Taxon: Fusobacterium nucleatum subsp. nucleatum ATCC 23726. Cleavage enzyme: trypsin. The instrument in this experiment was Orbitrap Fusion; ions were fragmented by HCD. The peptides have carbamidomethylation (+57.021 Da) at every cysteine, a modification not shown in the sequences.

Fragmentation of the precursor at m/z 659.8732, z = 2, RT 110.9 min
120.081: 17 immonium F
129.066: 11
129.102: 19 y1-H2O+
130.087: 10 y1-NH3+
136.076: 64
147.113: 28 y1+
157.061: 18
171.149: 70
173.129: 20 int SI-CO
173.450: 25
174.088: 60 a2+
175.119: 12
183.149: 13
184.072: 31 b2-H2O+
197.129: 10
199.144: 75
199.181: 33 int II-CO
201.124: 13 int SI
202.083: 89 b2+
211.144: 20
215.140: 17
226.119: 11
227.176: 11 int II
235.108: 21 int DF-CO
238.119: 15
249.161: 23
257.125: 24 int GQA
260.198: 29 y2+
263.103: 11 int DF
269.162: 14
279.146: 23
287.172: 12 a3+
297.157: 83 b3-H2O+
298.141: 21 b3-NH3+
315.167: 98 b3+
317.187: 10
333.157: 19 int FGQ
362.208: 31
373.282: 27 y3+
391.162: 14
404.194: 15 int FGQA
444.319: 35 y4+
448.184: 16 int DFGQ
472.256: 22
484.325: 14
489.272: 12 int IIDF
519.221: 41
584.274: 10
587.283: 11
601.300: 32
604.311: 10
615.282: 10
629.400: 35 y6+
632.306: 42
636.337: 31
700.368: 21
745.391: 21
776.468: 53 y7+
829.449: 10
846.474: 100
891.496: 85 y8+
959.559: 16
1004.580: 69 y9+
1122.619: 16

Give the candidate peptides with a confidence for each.
- NSIIDFGQALLK (99%)